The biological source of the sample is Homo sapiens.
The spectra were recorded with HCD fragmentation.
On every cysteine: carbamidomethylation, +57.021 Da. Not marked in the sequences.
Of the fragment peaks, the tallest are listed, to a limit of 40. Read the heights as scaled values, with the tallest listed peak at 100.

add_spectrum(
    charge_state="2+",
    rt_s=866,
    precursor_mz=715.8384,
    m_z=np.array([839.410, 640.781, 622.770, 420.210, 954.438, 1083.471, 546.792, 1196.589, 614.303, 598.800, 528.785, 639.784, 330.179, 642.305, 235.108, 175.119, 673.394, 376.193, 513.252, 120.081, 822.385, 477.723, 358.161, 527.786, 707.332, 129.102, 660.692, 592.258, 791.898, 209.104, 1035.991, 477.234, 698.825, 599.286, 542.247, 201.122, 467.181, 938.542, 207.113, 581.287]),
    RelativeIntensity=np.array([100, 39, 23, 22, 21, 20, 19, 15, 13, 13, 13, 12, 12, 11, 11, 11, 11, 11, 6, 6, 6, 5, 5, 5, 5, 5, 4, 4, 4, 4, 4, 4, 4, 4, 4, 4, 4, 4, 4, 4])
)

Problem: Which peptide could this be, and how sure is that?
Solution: FSLEDPQTHSNR (0.99)

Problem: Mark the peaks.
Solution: 120.081 [Imm-F], 175.119 [y1], 201.122 [int. SL], 207.113 [a2], 235.108 [b2], 330.179 [b3-H2O], 358.161 [int. LED], 376.193 [y3], 420.210 [y7²⁺], 477.234 [b4], 477.723 [y8²⁺], 513.252 [y4], 542.247 [y9²⁺], 592.258 [b5], 614.303 [y5], 642.305 [y11²⁺], 707.332 [parent-NH3²⁺], 822.385 [y7-NH3], 839.410 [y7], 954.438 [y8], 1083.471 [y9], 1196.589 [y10]

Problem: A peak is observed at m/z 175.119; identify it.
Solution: At m/z 175.119: y1, corresponding to the last residue (R), charge 1+.

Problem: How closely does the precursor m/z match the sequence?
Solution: Theoretical m/z = 715.8366, thus error = +2.5 ppm.

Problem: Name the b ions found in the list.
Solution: b2, b4 and b5.

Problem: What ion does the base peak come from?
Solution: m/z 839.410 is identified as y7, representing the last 7 residues (PQTHSNR), charge 1+.